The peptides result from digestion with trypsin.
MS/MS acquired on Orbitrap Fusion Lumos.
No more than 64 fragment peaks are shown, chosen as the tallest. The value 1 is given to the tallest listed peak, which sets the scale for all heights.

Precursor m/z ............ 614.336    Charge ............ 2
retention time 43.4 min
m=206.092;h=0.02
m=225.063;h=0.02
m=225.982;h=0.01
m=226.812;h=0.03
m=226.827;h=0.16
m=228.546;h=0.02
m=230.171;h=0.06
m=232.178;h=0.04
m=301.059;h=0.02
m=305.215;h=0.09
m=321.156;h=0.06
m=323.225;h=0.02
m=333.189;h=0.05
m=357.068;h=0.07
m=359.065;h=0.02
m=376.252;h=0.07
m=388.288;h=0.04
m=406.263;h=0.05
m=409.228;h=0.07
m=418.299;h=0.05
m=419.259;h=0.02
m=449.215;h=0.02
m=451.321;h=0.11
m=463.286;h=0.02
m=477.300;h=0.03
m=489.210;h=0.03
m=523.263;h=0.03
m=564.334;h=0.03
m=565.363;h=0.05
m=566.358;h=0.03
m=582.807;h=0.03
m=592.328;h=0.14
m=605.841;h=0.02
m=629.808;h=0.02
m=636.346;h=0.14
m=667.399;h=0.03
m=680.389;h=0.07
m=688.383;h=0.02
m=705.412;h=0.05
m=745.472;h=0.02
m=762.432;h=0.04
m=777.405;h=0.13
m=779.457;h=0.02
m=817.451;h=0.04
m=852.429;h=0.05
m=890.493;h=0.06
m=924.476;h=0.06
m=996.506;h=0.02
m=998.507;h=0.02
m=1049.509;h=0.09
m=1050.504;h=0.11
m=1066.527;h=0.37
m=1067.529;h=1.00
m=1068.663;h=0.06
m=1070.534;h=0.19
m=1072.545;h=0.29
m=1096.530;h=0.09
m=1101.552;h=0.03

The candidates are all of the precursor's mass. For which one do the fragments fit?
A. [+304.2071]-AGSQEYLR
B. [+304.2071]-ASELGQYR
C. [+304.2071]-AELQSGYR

Answer: B, [+304.2071]-ASELGQYR. Matches among the b and y ions: 3 for A, 9 for B and 3 for C.

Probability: 0.99
Marked peaks:
mz,ion
305.22,cleaved tag
321.16,y2-NH3
376.25,b1
449.22,y3-NH3
463.29,b2
523.26,y4
564.33,a3
592.33,b3
636.35,y5
705.41,b4
762.43,b5
852.43,y7
890.49,b6